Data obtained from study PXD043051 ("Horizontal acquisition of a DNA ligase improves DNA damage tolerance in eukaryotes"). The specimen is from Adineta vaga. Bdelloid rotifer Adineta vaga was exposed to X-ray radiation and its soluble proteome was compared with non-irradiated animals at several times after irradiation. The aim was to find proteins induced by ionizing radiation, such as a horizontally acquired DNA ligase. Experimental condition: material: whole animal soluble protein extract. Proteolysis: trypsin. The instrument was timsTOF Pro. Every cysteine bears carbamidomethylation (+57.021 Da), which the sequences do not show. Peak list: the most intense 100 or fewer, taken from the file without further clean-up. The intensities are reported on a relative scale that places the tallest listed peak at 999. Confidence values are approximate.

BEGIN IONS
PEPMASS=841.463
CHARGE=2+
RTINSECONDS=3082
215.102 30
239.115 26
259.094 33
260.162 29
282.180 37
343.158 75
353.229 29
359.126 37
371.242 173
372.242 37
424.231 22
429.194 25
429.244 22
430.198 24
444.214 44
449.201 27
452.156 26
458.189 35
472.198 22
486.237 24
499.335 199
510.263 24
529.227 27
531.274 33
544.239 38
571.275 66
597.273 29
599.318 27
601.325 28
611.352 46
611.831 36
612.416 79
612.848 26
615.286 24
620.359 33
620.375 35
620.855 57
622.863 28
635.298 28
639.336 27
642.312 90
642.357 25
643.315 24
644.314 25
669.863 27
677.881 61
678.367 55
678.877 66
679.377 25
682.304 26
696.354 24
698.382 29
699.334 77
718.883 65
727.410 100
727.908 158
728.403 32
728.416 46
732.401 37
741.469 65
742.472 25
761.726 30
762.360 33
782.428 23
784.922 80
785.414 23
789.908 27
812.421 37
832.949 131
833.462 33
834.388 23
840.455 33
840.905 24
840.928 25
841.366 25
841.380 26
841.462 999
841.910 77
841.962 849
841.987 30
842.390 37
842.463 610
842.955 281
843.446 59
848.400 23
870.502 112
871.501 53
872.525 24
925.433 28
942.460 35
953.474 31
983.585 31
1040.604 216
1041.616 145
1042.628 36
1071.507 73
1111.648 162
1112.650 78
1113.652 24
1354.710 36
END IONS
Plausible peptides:
1. IDVDQAGLEEIKPVK[+27.9949]	80%
2. IDVDQAGLEEIK[+27.9949]PVK	5%
The fragments leave the site open.
Peak labels, taking the likeliest candidate: 499.335 = y4, 612.416 = y5, 741.469 = y6, 870.502 = y7, 983.585 = y8, 1040.604 = y9, 1111.648 = y10, 620.359 = y11^2, 1354.710 = y12, 677.881 = y12^2, 727.410 = y13^2, 784.922 = y14^2, 571.275 = b5, 642.312 = b6, 699.334 = b7, 812.421 = b8, 611.352 = y11-H2O^2, 611.831 = y11-NH3^2, 718.883 = y13-NH3^2, 682.304 = b7-NH3, 696.354 = b13-NH3^2, 832.949 = prec-NH3^2, 841.462 = prec^2, 458.189 = int. DVDQ, 643.315 = b6+i, 727.908 = y13^2+i, 728.403 = y13^2+2i, 728.416 = y13^2+2i, 742.472 = y6+i, 841.962 = prec^2+i, 842.463 = prec^2+2i, 871.501 = y7+i, 1041.616 = y9+i, 1042.628 = y9+2i, 1112.650 = y10+i, 1113.652 = y10+2i